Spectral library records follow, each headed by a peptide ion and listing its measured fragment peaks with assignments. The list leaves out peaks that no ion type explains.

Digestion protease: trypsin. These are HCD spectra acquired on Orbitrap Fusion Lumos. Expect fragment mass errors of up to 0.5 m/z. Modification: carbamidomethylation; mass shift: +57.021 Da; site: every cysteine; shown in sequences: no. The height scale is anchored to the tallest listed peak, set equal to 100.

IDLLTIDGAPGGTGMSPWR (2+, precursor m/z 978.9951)
229.10 / 10 = b2,
342.18 / 31 = b3,
361.17 / 15 = y2,
427.26 / 12 = a4,
455.27 / 12 = b4,
528.41 / 9 = a5,
538.32 / 34 = b5-H2O,
539.34 / 8 = b5-H2O M+1,
545.23 / 12 = y4,
556.45 / 22 = b5,
1045.53 / 89 = y10,
1046.45 / 27 = y10 M+1,
1116.58 / 14 = y11,
1173.59 / 48 = y12,
1174.60 / 14 = y12 M+1,
1288.62 / 100 = y13,
1289.61 / 73 = y13 M+1,
1401.77 / 31 = y14,
1402.71 / 25 = y14 M+1,
1502.71 / 34 = y15,
1503.72 / 29 = y15 M+1
Certainty: confident

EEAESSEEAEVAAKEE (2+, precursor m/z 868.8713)
231.09 / 55 = a2,
241.15 / 48 = b2-H2O,
259.14 / 89 = b2,
312.16 / 62 = b3-H2O,
330.15 / 41 = b3,
405.26 / 86 = y3,
441.20 / 40 = b4-H2O,
442.20 / 15 = b4-H2O M+1,
459.18 / 28 = b4,
476.24 / 69 = y4,
528.31 / 32 = b5-H2O,
546.30 / 19 = b5,
547.33 / 100 = y5,
548.28 / 23 = y5 M+1,
615.27 / 22 = b6-H2O,
628.38 / 15 = y6-H2O,
633.30 / 34 = b6,
646.39 / 39 = y6,
704.38 / 20 = y13++,
744.40 / 29 = b7-H2O,
775.43 / 28 = y7,
804.54 / 16 = y15++,
846.47 / 38 = y8,
847.44 / 16 = y8 M+1,
944.33 / 14 = b9-H2O,
957.45 / 15 = y9-H2O,
975.55 / 36 = y9,
1104.54 / 28 = y10,
1191.56 / 61 = y11,
1192.52 / 20 = y11 M+1,
1260.57 / 18 = y12-H2O,
1278.63 / 72 = y12,
1279.64 / 38 = y12 M+1,
1407.64 / 28 = y13,
1408.71 / 17 = y13 M+1,
1478.75 / 35 = y14,
1479.74 / 21 = y14 M+1
Certainty: confident

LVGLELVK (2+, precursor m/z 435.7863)
185.22 / 56 = a2,
213.14 / 11 = b2,
246.22 / 8 = y2,
270.26 / 4 = b3,
359.32 / 9 = y3,
470.35 / 2 = y4-H2O,
484.35 / 8 = a5,
488.35 / 6 = y4,
512.38 / 12 = b5,
513.33 / 4 = b5 M+1,
601.46 / 4 = y5,
658.44 / 100 = y6,
659.41 / 39 = y6 M+1,
757.54 / 28 = y7,
758.50 / 13 = y7 M+1
Certainty: confident

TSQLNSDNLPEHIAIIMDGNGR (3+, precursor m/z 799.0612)
215.20 / 25 = y2-NH3,
299.13 / 26 = b3-H2O,
317.09 / 30 = b3,
403.26 / 39 = y4,
527.33 / 27 = b5-NH3,
544.30 / 24 = b5,
598.98 / 28 = y11++,
649.34 / 43 = y6,
711.99 / 54 = y13++,
736.47 / 24 = y20+++,
762.40 / 50 = y7,
768.51 / 28 = y14++,
825.56 / 23 = y15++,
875.58 / 26 = y8,
883.13 / 27 = y16++,
926.66 / 39 = y17++,
946.56 / 83 = y9,
947.59 / 31 = y9 M+1,
983.75 / 100 = y18++,
1059.65 / 31 = y10,
1422.86 / 66 = y13,
1423.75 / 31 = y13 M+1
Certainty: confident